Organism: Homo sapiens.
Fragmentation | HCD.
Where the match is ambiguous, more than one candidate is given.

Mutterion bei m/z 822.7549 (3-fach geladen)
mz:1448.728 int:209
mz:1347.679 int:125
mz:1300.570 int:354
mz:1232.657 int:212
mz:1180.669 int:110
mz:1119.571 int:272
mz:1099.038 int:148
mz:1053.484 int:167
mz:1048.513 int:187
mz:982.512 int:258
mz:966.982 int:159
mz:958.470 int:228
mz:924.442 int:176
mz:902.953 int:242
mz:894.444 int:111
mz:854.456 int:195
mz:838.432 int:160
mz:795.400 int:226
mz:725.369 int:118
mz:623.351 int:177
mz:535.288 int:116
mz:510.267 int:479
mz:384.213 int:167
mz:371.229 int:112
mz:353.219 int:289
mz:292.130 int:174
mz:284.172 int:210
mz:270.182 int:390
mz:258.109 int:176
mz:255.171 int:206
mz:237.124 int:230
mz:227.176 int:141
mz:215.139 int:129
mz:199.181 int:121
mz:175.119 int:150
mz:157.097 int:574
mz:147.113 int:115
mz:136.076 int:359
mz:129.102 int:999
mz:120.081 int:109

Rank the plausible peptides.
(carb)-ILTYQENLTDLHQYRGPSFK
How sure: 0.99

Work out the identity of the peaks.
120.08  immonium F
129.10  a1
136.08  immonium Y
147.11  y1
157.10  b1
215.14  internal LT
258.11  internal QE
270.18  b2
292.13  internal YQ
353.22  b3-H2O
371.23  b3
535.29  y5
838.43  y14++
854.46  y7
894.44  y15-NH3++
902.95  y15++
958.47  y16-NH3++
966.98  y16++
982.51  y8
1048.51  y17++
1099.04  y18++
1119.57  b9
1232.66  y10
1347.68  b11
1448.73  y12

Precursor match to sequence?
Calculated m/z 822.7519 implies an error of +3.6 ppm.